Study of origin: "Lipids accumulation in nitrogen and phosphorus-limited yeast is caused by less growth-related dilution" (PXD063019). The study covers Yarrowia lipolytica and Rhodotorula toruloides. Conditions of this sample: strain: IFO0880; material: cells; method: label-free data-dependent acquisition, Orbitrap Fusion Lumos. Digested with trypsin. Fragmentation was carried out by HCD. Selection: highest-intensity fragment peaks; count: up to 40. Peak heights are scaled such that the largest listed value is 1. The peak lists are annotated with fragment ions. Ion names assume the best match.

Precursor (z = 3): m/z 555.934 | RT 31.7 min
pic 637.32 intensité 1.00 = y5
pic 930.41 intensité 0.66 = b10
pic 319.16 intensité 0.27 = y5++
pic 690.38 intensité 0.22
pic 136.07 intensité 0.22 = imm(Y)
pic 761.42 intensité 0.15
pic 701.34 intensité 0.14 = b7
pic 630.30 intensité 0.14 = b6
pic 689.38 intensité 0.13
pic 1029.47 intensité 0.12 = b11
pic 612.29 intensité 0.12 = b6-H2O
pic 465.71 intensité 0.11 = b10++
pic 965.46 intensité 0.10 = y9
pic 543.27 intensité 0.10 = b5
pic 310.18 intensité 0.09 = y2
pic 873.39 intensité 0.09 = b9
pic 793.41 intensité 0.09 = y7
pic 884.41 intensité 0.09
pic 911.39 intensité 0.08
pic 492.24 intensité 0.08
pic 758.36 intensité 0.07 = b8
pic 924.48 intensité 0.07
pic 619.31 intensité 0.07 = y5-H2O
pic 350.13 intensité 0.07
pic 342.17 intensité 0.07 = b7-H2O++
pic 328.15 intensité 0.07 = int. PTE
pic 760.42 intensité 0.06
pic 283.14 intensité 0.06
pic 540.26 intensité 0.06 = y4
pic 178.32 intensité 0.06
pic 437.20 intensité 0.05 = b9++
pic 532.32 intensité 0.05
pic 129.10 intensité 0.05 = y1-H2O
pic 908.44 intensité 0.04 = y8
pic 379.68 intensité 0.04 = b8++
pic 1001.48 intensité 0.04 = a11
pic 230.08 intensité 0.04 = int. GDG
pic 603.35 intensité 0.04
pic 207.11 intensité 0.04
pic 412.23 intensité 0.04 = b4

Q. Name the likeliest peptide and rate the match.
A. RPASMSAGDGVPTEYK
Certainty: near certain

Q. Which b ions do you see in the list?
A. b4, b5, b6, b7, b8, b9, b10 and b11.